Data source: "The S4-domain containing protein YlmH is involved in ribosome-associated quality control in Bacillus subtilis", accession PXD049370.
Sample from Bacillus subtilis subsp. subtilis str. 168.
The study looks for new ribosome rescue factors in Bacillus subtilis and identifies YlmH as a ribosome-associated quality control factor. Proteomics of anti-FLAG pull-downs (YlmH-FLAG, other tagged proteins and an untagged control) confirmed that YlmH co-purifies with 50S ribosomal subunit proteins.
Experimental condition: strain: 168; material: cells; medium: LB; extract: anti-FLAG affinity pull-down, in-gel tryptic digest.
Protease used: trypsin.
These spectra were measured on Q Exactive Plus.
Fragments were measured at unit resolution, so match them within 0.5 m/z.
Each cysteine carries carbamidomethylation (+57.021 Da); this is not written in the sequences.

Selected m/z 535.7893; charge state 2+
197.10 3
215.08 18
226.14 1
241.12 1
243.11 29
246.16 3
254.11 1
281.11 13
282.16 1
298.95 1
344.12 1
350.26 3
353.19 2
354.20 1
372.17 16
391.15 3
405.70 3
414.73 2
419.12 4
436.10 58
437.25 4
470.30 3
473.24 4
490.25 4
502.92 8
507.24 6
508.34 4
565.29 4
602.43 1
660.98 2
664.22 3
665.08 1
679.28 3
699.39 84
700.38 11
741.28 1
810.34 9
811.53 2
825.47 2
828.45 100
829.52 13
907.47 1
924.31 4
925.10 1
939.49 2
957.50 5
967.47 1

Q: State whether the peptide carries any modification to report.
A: No, there is none to report.

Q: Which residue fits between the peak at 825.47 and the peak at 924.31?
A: They sit 98.84 apart, and that matches valine (V) (residue mass 99.07).

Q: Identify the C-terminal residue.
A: K, lysine.

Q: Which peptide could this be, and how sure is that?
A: LEEPENIVK
ID confidence: 99%

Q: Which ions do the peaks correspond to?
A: 215.08 -> a2; 243.11 -> b2; 246.16 -> y2; 350.26 -> y6^2+; 372.17 -> b3; 405.70 -> y7-18^2+; 414.73 -> y7^2+; 470.30 -> y8-18^2+; 473.24 -> y4; 699.39 -> y6; 700.38 -> y6 isotope; 810.34 -> y7-18; 811.53 -> y7-18 isotope; 825.47 -> b7; 828.45 -> y7; 829.52 -> y7 isotope; 924.31 -> b8; 957.50 -> y8

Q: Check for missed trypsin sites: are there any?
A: No.

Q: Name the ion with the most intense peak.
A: mz=828.45; ion=y7; description=the last 7 residues (EPENIVK), charge 1+

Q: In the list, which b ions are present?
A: b2, b3, b7 and b8.

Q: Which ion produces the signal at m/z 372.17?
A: Peak m/z 372.17 -> b3: the first 3 residues (LEE), charge 1+.